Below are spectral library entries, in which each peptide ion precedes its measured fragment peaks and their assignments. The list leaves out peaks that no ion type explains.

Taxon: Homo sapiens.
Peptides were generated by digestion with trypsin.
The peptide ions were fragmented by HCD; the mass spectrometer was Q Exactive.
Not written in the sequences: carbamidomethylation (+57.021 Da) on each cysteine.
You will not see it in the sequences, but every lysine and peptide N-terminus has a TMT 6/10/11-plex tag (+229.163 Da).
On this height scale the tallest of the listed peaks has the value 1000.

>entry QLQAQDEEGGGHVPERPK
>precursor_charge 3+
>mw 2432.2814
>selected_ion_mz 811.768
#m/z	интенсивность	отнесение
110.0719	328	immonium H
230.1709	1000	tag ion
315.2200	46	y_3++
330.2348	148	a_1
358.2303	341	b_1
376.2770	224	y_1
428.2660	129	y_5++
443.3219	47	a_2
471.3148	169	b_2
473.3376	187	y_2
599.3695	177	b_3
631.8619	163	y_10++
670.4097	96	b_4
740.3567	184	b_12++
760.9004	103	y_12++
806.0903	130	precursor-NH3+++
838.4999	197	y_5-NH3
855.5309	432	y_5
913.4877	148	b_6
917.9622	102	y_15++
954.5801	125	y_6
1038.5194	110	y_17++
1042.5276	56	b_7
Match confidence: 0.99

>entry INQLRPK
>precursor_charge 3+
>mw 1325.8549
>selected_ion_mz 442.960
#m/z	интенсивность	отнесение
101.0711	28	immonium Q
112.0872	65	immonium R-NH3
230.1706	1000	tag ion
237.1680	66	y_2++
315.2594	81	a_1
343.2553	152	b_1
376.2775	220	y_1
427.7719	61	b_5++
429.2997	29	a_2
457.2973	145	b_2
473.3296	421	y_2
476.3064	69	b_6++
557.3556	61	a_3
612.4016	79	y_3-NH3
698.4402	61	b_4
742.5035	332	y_4
837.5097	29	b_5-NH3
Match confidence: 0.99

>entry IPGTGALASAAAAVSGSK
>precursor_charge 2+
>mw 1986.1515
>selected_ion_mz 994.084
#m/z	интенсивность	отнесение
155.0817	17	int(PG)
230.1705	1000	tag ion
315.2596	470	a_1
343.2546	637	b_1
376.2765	126	y_1
384.1871	75	int(PGTGA)
463.3068	53	y_2
497.2696	23	int(PGTGAL)
497.3336	18	b_3
520.3313	104	y_3
598.3745	21	b_4
607.3614	234	y_4
655.3956	23	b_5
706.4334	117	y_5
726.4367	26	b_6
777.4701	151	y_6
822.9518	78	y_17++
839.5114	25	b_7
848.5037	134	y_7
910.5448	46	b_8
919.5373	133	y_8
990.5756	92	y_9
997.5773	20	b_9
1077.6100	136	y_10
1148.6500	137	y_11
1210.6799	25	b_12
1261.7090	56	y_12
1281.7251	23	b_13
1644.9209	348	y_17
Match confidence: 0.99

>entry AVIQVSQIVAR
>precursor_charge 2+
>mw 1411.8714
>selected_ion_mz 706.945
#m/z	интенсивность	отнесение
101.0714	116	immonium Q
112.0875	60	immonium R-NH3
158.0926	84	y_1-NH3
175.1192	468	y_1
216.0979	77	int(SQ)
229.1306	71	y_2-NH3
230.1706	1000	tag ion
242.1515	62	int(IQ)
246.1569	49	y_2
273.2130	178	a_1
301.2081	389	b_1
328.1982	43	y_3-NH3
329.1836	41	int(SQI)
341.2190	52	int(VIQ)
345.2245	45	y_3
372.2818	129	a_2
400.2769	342	b_2
428.2517	37	int(IQVS)
458.3094	38	y_4
513.3610	234	b_3
586.3702	36	y_5
641.4198	351	b_4
673.4006	92	y_6
698.4378	57	precursor-NH3++
740.4892	139	b_5
772.4669	87	y_7
827.5234	95	b_6
900.5284	178	y_8
937.5653	61	b_7-H2O
955.5766	150	b_7
1013.6099	229	y_9
1112.6807	167	y_10
Match confidence: 0.99

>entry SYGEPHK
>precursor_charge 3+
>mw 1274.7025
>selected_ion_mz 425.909
#m/z	интенсивность	отнесение
102.0548	245	immonium E
110.0719	587	immonium H
136.0753	105	immonium Y
230.1708	985	tag ion
235.1184	96	int(PH)
257.1715	650	y_2++
305.7014	59	y_3++
317.2008	101	b_1
376.2777	1000	y_1
452.2711	79	a_2
480.2670	289	b_2
513.3347	356	y_2
537.2852	377	b_3
638.3328	323	a_4
666.3287	526	b_4
Match confidence: 0.99